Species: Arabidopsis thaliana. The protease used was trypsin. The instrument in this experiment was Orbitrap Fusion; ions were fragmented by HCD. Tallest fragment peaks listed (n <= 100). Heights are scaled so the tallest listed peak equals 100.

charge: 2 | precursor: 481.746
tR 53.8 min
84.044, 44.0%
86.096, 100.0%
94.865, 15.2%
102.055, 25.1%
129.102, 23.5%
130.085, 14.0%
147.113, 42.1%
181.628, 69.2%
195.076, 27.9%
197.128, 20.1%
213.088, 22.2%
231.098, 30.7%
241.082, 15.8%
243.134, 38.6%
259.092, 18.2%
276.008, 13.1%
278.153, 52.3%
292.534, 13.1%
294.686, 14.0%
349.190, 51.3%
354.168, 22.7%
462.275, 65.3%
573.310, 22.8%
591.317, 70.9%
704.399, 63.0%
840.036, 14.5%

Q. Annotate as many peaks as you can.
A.
immonium L/I: 86.096
y5: 591.317
y4: 462.275
y6: 704.399
y2: 278.153
y3: 349.190
immonium E-H2O: 84.044
y1: 147.113
internal EL: 243.134
a2: 231.098
a1: 102.055
y1-H2O: 129.102
y5-H2O: 573.310
b3-H2O: 354.168
b2: 259.092
b2-H2O: 241.082
y1-NH3: 130.085

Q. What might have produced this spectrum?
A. EELELAMK
Confidence: confident